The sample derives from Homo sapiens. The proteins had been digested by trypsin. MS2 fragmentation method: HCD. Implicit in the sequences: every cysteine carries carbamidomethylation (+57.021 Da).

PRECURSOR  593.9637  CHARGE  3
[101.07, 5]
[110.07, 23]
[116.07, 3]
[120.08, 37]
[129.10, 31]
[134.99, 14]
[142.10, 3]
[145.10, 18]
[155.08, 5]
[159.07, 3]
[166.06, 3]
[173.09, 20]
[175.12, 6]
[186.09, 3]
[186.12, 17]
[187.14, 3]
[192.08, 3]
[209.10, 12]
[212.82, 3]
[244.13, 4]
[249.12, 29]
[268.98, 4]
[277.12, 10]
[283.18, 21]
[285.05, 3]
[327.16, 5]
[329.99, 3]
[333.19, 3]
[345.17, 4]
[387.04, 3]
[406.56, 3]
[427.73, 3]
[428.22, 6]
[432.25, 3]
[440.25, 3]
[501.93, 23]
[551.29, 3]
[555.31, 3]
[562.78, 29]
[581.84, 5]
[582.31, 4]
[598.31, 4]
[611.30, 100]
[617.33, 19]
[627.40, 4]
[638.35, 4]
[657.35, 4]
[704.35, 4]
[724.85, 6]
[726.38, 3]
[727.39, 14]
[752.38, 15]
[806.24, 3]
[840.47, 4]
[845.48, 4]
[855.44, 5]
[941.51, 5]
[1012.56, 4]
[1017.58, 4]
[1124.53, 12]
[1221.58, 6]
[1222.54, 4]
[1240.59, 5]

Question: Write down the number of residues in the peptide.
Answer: Number of residues: 17.

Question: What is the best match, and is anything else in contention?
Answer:
1. FEPGKPPGDTHGQVGTR 99%

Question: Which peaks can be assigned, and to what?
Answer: 175.12 y1 | 333.19 y3 | 432.25 y4 | 617.33 y6 | 855.44 y8 | 428.22 y8(2+) | 1124.53 y11 | 562.78 y11(2+) | 1221.58 y12 | 611.30 y12(2+) | 752.38 y15(2+) | 501.93 y15(3+) | 277.12 b2 | 249.12 a2 | 155.08 int(PG) | 159.07 int(GT) | 186.12 int(GK) | 283.18 int(PGK) | 101.07 Imm-Q | 110.07 Imm-H | 120.08 Imm-F